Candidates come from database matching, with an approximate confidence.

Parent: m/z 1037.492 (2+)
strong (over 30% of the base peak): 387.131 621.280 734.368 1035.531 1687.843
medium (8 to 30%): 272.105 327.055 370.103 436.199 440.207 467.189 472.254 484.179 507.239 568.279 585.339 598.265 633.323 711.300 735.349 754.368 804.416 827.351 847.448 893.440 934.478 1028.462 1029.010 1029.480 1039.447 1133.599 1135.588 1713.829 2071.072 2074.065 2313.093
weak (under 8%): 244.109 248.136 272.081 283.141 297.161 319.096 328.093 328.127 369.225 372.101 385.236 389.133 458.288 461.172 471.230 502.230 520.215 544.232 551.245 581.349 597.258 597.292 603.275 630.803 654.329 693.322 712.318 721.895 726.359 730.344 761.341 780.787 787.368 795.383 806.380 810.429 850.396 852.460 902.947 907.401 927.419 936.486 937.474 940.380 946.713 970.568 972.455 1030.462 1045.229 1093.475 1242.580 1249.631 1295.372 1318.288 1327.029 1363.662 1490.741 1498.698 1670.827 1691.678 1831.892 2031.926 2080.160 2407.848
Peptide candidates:
* [Delta:H(2)C(2)]-NMDPLNDNVTSLLNASSDK (0.90)
Mods: an acetaldehyde adduct on the N-terminus; Theoretical neutral mass: 2072.9684 Da; Bond coverage: 12 of 18; Protein match: Myosin-11 (Myh11, O08638); Taxon: Mus musculus; Neutral mass: 2072.969 Da; Residues the ladder does not order: N1-M2, L5-N6, D7-N8, S16-K19
Ions assigned: 244.109 a2, 272.105 b2, 370.103 b3-NH3, 387.131 b3, 436.199 y4, 484.179 b4, 507.239 y5, 603.275 y6-H2O, 621.280 y6, 730.344 y14-H2O^2, 734.368 y7, 847.448 y8, 934.478 y9, 940.380 b8, 1035.531 y10, 1039.447 b9, 1363.662 y13, 1670.827 y16-NH3, 1687.843 y16

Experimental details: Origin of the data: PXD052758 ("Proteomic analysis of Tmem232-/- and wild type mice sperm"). Sample from Mus musculus. Recorded for this sample: material: sperm from caudal epididymis; time: 8 weeks old; multiplexed genotypes: Tmem232 knockout and wild type. Proteolytic enzyme: trypsin. The instrument used was timsTOF Pro. Peaks come from MaxQuant's processed lists, in which most multiply charged fragments are given as 1+.